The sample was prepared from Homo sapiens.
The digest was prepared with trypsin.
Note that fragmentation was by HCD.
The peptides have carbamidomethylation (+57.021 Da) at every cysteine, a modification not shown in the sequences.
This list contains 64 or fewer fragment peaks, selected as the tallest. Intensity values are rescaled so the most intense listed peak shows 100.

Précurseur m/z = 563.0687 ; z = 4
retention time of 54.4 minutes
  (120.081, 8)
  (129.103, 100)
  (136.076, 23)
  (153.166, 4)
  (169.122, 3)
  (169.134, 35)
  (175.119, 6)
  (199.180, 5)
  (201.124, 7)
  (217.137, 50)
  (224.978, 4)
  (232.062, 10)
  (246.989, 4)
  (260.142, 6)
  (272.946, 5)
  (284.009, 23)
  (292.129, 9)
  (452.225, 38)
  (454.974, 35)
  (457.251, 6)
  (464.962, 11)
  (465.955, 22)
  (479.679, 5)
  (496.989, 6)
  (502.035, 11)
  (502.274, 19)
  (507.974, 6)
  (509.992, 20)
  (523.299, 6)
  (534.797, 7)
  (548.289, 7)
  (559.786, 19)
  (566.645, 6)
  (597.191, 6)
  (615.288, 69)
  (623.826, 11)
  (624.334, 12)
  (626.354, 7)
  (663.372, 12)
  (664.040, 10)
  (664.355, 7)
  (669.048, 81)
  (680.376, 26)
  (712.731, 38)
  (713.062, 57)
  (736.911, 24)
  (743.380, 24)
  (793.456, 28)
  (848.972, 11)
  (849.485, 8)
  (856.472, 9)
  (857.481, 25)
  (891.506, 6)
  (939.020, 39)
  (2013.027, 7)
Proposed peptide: IMKYQLLLKDFLKYYNR, secure, 99%
PTMs: none | Theoretical neutral mass: 2248.2442 Da | Precursor mass error: +0.7 ppm | Organism: Homo sapiens
Fragment assignments:
mz,ion
120.081,imm(F)
136.076,imm(Y)
175.119,y1
217.137,a2
260.142,internal-MK
292.129,internal-YQ
452.225,y3
502.035,y15 4+
502.274,y7 2+
534.797,y16 4+
559.786,y8 2+
615.288,y4
623.826,y9 2+
626.354,y14 3+
664.355,b5
669.048,y15 3+
680.376,y10 2+
712.731,y16 3+
713.062,y16 3+ iso1
736.911,y11 2+
743.380,y5
793.456,y12 2+
848.972,y13-NH3 2+
856.472,y6
857.481,y13 2+
939.020,y14 2+